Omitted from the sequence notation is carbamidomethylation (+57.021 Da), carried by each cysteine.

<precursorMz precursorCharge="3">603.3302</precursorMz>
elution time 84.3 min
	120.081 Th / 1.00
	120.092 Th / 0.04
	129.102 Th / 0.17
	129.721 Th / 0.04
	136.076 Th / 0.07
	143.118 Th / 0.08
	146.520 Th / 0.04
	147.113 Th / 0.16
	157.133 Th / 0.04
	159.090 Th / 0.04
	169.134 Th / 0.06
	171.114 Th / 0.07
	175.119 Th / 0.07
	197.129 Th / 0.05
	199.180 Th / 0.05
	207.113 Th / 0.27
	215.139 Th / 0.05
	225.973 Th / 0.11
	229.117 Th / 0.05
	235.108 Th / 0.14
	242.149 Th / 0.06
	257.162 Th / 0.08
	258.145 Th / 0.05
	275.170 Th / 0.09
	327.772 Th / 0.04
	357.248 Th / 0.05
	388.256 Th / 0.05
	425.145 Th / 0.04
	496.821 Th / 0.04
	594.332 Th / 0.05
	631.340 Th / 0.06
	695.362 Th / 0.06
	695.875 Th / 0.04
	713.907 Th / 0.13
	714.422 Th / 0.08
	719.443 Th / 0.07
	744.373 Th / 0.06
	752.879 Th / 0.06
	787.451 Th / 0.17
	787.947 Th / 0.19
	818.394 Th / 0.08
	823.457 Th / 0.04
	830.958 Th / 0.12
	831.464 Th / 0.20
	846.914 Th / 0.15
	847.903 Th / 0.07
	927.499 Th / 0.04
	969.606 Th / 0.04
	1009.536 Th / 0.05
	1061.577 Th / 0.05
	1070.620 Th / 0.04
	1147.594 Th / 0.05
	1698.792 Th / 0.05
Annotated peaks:
immonium F	120.081
y1-18	129.102
y1	147.113
internal LT-18	197.129
a2	207.113
internal LT	215.139
b2	235.108
internal QL	242.149
y2-18	257.162
y2-17	258.145
y2	275.170
y3	388.256
y12^2	713.907
y6	719.443
y13^2	787.451
y13^2 M+1	787.947
y14^2	830.958
y14^2 M+1	831.464
y8	969.606
y9	1070.620
Ranked matches:
#1 FSFDQLTHLFALIQK (99%)
Modified residues: none | Theoretical neutral mass: 1806.9669 Da | Precursor mass error: +1.1 ppm | Intensity explained: 62% | Bond coverage: 9 of 14 | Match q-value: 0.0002 | Observed mass: 1806.969 Da | Order not shown by the fragments: D4-L6, H8-L9, F10-L12

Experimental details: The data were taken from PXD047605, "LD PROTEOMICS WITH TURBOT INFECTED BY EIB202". In terms of species, the sample is from Scophthalmus maximus. The sample: material: liver lipid droplets; time: 48 hours post-injection; treatment: PBS injection (control). Digestion: trypsin. The peptide ions were fragmented by HCD; the mass spectrometer was Q Exactive HF.